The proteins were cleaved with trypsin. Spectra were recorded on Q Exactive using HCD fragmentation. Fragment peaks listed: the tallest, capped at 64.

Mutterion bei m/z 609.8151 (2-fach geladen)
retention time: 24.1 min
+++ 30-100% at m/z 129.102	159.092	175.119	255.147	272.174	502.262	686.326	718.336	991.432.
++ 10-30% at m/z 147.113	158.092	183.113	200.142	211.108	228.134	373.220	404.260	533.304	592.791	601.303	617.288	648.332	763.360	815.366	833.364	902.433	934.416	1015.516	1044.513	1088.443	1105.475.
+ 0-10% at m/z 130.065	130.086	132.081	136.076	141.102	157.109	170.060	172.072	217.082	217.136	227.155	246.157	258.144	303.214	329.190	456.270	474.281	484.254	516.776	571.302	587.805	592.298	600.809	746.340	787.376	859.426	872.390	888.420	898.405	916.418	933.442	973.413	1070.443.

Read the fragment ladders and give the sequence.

Precursor record: m/z 609.8151 | charge 2+ | neutral mass 1217.616 Da.

y ladder, read from the C-terminal end, beginning with water plus a proton (19.018):
y1 175.119: +156.101 = R
y2 303.214: +128.095 = K
y3 404.260: +101.046 = T
y4 533.304: +129.044 = E
y5 648.332: +115.028 = D
y6 763.360: +115.028 = D
Delta (MH+ - last y): 455.26 = an unassigned stretch

b ladder as read from the N-terminus, with a proton (1.007) as the base:
b? 456.270: +455.263 = an unassigned stretch
b? 571.302: +115.032 = D
b? 686.326: +115.024 = D
b? 815.366: +129.040 = E
b? 916.418: +101.052 = T
b? 1044.513: +128.095 = K
Last b -> MH+ - H2O (whole peptide): 156.10 = R

Together the steps give <gap 455.263>DDETKR, with each open stretch written as its mass.

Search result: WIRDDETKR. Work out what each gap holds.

Gap 455.263 -> WIR (455.264)
Calculated mass 1217.615 Da; observed 1217.616 Da.

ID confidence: high
What each peak is: 175.119 (y1); 272.174 (a2); 159.092 (W immonium); 686.326 (b5); 601.303 (p-NH3^2); 533.304 (y4); 1044.513 (b8); 815.366 (b6); 404.260 (y3); 158.092 (y1-NH3); 763.360 (y6); 648.332 (y5); 902.433 (y7-NH3); 1015.516 (y8-NH3); 571.302 (b4); 916.418 (b7); 303.214 (y2); 600.809 (p-H2O^2); 888.420 (a7); 787.376 (a6); 157.109 (y1-H2O); 456.270 (b3); 516.776 (y8^2); 898.405 (b7-H2O); 746.340 (y6-NH3)